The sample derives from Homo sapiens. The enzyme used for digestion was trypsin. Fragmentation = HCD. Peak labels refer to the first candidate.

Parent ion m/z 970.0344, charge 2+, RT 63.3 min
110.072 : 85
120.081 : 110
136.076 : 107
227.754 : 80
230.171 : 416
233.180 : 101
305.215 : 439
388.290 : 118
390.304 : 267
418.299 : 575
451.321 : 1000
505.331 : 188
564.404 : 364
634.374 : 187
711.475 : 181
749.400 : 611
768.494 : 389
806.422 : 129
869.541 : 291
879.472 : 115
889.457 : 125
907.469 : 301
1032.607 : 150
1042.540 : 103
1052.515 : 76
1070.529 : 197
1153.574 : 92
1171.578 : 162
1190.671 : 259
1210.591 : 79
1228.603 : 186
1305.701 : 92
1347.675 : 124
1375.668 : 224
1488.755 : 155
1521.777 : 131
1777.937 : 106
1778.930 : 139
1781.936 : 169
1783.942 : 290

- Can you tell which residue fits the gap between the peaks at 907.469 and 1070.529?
  The residue matching the gap of 163.060 is tyrosine (Y), residue mass 163.063.

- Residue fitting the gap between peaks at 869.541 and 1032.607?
  The spacing of 163.066 matches tyrosine (Y), whose residue mass is 163.063.

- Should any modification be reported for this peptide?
  Yes, record a TMTpro tag on the N-terminus and a TMTpro tag on K12.

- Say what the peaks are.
  120.081 imm(F)
136.076 imm(Y)
305.215 cleaved tag
390.304 a1
418.299 b1
451.321 y1
505.331 b2
564.404 y2
634.374 b3
711.475 y3
749.400 b4
768.494 y4
806.422 b5
869.541 y5
879.472 a6
889.457 b6-H2O
907.469 b6
1032.607 y6
1042.540 a7
1052.515 b7-H2O
1070.529 b7
1153.574 b8-H2O
1171.578 b8
1190.671 y8
1210.591 b9-H2O
1228.603 b9
1305.701 y9
1347.675 a10
1375.668 b10
1488.755 b11
1521.777 y11

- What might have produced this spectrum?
  (tmtpro)-LSEDGTYTGFIK(tmtpro) 0.99

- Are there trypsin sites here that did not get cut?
  The peptide contains none.

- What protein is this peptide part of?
  Ras association domain-containing protein 5 (RASSF5, Q8WWW0), residues 230 to 241.